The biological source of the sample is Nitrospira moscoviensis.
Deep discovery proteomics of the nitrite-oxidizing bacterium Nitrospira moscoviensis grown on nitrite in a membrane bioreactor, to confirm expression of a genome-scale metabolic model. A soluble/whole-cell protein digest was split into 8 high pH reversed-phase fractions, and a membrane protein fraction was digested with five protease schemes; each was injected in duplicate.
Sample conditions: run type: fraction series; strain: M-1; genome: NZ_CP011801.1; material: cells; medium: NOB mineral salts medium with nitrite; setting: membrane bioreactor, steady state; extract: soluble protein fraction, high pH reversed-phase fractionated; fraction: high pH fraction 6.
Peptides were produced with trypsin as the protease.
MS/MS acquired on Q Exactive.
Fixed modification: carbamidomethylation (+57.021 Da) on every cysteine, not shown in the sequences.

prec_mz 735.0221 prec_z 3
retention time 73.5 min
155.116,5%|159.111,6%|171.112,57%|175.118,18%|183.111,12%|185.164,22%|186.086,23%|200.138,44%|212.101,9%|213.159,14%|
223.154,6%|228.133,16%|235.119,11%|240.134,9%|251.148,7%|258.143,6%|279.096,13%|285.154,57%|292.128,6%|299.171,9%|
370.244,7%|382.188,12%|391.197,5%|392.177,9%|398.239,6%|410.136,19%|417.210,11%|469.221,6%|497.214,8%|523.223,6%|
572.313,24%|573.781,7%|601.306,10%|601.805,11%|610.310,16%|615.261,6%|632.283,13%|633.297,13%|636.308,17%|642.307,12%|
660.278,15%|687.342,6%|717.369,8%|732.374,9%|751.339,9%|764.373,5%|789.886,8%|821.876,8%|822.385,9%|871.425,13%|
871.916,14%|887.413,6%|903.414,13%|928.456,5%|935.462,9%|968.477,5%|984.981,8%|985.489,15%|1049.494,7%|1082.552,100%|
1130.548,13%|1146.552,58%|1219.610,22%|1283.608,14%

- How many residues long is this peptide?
  19 amino acid residues.

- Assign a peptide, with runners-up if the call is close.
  {"VANLYDMIHPNALDNM(ox)TVR": 0.99}

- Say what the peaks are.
  171.11 is b(2), 175.12 is y(1), 285.15 is b(3), 299.17 is internal ANL, 370.24 is a(4), 382.19 is internal MIH, 391.20 is internal NLY, 392.18 is internal LYD, 398.24 is b(4), 410.14 is internal YDM, 497.21 is internal DMIH, 523.22 is internal LYDM, 572.31 is y(5)-CH4SO, 573.78 is y(10)++, 610.31 is y(11)-CH4SO++, 633.30 is y(11)-H2O++, 636.31 is y(5), 642.31 is y(11)++, 687.34 is y(6)-CH4SO, 732.37 is y(13)-CH4SO++, 751.34 is y(6), 764.37 is y(13)++, 789.89 is y(14)-CH4SO++, 821.88 is y(14)++, 822.39 is y(14)++ isotope, 903.41 is y(15)++, 935.46 is y(8), 1049.49 is y(9), 1082.55 is y(10)-CH4SO, 1146.55 is y(10), 1219.61 is y(11)-CH4SO, 1283.61 is y(11)

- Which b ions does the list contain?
  b2, b3 and b4.

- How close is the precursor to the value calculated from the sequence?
  Using the theoretical m/z of 735.0260, one obtains an error of -5.3 ppm.

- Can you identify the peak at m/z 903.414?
  m/z 903.414 is assigned as y(15)++, that is, the last 15 residues (YDMIHPNALDNMTVR), charge 2+.